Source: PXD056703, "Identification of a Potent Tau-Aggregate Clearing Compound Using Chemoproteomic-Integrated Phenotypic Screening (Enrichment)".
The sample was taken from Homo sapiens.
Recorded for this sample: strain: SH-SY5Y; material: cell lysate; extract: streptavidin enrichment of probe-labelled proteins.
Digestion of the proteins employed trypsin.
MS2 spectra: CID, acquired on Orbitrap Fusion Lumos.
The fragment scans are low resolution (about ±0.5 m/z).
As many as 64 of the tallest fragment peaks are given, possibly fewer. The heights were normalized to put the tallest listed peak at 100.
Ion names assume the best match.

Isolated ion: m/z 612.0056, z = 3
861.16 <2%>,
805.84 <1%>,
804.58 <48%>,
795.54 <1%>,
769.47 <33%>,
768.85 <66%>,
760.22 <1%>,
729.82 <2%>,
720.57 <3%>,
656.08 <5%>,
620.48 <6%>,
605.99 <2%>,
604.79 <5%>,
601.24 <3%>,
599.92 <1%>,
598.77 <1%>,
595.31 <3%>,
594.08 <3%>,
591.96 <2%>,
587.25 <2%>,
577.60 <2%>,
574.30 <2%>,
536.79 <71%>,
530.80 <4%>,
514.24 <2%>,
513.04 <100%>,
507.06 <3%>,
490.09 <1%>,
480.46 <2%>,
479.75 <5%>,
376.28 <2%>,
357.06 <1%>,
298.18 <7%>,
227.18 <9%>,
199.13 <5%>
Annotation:
199.13 → a2+
227.18 → b2+
298.18 → b3+
479.75 → y6++
513.04 → y12+++
536.79 → y13+++
587.25 → y3-H2O+
620.48 → y9++
656.08 → y10++
720.57 → y11++
729.82 → b14++
768.85 → y12++
804.58 → y13++
Top candidate: LLAPEAGSHPQQTQK[TMT6plex]
Estimated probability: 99%
Formula: C77[13C]4H133N22[15N]O25; Precursor mass error: +0.1 ppm; Share of listed intensity explained: 81%; Cleavages seen: 7 of 14; Source protein: Torsin-1A-interacting protein 2 (TOR1AIP2, Q8NFQ8); Location: 181-195